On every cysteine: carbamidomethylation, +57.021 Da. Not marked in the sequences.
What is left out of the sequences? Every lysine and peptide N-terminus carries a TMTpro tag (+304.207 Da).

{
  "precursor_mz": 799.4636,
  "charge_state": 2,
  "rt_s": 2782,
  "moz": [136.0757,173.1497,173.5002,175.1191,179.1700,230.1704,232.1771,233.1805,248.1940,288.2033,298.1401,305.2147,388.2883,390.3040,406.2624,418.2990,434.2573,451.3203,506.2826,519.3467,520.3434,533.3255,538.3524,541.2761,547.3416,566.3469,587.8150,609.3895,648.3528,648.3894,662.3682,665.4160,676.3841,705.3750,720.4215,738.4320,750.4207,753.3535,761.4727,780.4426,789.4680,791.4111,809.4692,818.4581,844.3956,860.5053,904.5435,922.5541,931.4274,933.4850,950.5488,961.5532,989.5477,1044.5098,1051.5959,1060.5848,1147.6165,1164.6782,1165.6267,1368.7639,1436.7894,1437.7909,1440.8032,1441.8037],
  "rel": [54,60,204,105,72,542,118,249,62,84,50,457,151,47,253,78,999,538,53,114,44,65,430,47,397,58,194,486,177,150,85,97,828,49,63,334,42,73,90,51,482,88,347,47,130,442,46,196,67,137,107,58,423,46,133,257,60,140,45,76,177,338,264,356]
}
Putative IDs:
#1 ELELAEASK (prob. 0.90)
Formula: C58[13C]14H122N12[15N]4O23; Calculated mass: 1596.9220 Da; Precursor mass error: -5.8 ppm; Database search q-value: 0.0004; Protein: Speckle targeted PIP5K1A-regulated poly(A) polymerase (Tut1, Q3MHT4); Protein positions: 324-332; Species: Rattus norvegicus; Order not fixed by the main ion series: none
Assignments:
m/z 451.32: y1
m/z 538.35: y2
m/z 609.39: y3
m/z 738.43: y4
m/z 809.47: y5
m/z 922.55: y6
m/z 1051.60: y7
m/z 1164.68: y8
m/z 434.26: b1
m/z 547.34: b2
m/z 676.38: b3
m/z 789.47: b4
m/z 860.51: b5
m/z 989.55: b6
m/z 1060.58: b7
m/z 1147.62: b8
m/z 520.34: y2-H2O
m/z 720.42: y4-H2O
m/z 904.54: y6-H2O
m/z 406.26: a1
m/z 519.35: a2
m/z 648.39: a3
m/z 761.47: a4
m/z 961.55: a6
m/z 305.21: whole tag

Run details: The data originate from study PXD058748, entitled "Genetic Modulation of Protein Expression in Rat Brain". The sample under study is from Rattus norvegicus. Experimental condition: material: whole brain. Enzyme: trypsin. The mass spectrometer used was Orbitrap Fusion, with HCD as the fragmentation method.